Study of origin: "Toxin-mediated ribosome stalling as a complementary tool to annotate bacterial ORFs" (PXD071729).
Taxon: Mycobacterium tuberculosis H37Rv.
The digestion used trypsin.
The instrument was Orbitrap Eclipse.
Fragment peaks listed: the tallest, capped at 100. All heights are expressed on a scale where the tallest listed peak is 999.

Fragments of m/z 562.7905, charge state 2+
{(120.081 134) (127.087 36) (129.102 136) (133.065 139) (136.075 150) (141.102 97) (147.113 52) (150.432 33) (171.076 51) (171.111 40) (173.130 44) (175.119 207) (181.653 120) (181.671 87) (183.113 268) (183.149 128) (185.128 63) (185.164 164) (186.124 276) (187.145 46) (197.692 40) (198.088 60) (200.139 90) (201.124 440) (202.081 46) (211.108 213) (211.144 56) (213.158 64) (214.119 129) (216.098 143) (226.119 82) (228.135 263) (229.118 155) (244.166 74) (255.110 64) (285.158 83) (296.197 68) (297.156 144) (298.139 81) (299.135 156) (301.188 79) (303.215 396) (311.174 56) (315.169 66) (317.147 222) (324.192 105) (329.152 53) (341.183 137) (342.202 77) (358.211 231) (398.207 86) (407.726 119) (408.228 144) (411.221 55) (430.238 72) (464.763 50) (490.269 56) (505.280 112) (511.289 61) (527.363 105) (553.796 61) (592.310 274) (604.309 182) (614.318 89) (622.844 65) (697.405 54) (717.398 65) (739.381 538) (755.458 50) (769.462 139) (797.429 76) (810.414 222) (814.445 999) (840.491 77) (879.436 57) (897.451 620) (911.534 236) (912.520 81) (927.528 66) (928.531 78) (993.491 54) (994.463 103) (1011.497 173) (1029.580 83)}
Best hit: LNSAFSFGGPK (near certain, 99%)
Modified residues: none; Calculated mass: 1123.5662 Da; Share of listed intensity explained: 34%; Bond coverage: 10 of 10; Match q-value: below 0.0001; Protein: Conserved protein (Rv0822c, I6WZI4); Position in protein: 318-328; Organism: Mycobacterium tuberculosis
Explained peaks: 147.113 y1, 244.166 y2, 301.188 y3, 358.211 y4, 505.280 y5, 592.310 y6, 739.381 y7, 810.414 y8, 897.451 y9, 1011.497 y10, 228.135 b2, 315.169 b3, 129.102 y1-H2O, 341.183 y4-NH3, 879.436 y9-H2O, 993.491 y10-H2O, 994.463 y10-NH3, 211.108 b2-NH3, 297.156 b3-H2O, 298.139 b3-NH3, 200.139 a2, 553.796 prec-H2O 2+, 120.081 F immonium
Another precursor seems to contribute: EVIVTNTLPIGEDKR, charge 3, m/z 561.98; its peaks: 175.119 y1, 229.118 b2, 303.215 y2, 342.202 b3, 604.309 y5, 814.445 y7, 927.528 y8